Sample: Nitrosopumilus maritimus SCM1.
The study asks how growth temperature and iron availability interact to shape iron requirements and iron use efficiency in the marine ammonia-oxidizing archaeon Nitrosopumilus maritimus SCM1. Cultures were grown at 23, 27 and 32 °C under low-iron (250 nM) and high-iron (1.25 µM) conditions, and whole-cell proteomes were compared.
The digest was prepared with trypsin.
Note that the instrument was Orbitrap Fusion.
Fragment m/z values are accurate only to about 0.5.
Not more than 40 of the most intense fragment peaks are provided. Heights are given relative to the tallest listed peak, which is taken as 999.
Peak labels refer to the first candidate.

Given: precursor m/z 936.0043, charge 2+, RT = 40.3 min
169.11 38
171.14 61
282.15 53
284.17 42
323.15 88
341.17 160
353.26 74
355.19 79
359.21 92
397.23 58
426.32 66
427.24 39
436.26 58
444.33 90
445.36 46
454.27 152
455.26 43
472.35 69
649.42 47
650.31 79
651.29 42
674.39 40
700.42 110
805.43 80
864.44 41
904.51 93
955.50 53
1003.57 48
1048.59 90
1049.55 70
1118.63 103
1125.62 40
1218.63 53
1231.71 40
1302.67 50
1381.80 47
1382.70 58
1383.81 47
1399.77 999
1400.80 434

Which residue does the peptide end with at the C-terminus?
Lysine [K].

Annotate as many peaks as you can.
445.36 -> y4+, 674.39 -> y6+, 805.43 -> y7+, 904.51 -> y8+, 1003.57 -> y9+, 1118.63 -> y10+, 1231.71 -> y11+, 1302.67 -> y12+, 1399.77 -> y13+, 700.42 -> y13++, 171.14 -> b2+, 359.21 -> b4+, 472.35 -> b5+, 1381.80 -> y13-H2O+, 1382.70 -> y13-NH3+, 341.17 -> b4-H2O+, 454.27 -> b5-H2O+, 1048.59 -> b11-H2O+, 444.33 -> a5+, 1049.55 -> b11-H2O+ 13C, 1383.81 -> y13-NH3+ 13C, 1400.80 -> y13+ 13C

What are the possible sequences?
VATSIPAIDVVMNDGIQK
Assignment confidence: confident, 99%

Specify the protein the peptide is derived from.
Uncharacterized protein (Nmar_0470, A9A180), residues 74 to 91.

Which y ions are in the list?
y4, y6, y7, y8, y9, y10, y11, y12 and y13.

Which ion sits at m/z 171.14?
The peak at m/z 171.14 is the ion b2+, which here means the first 2 residues (VA), charge 1+.

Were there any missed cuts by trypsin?
None were missed.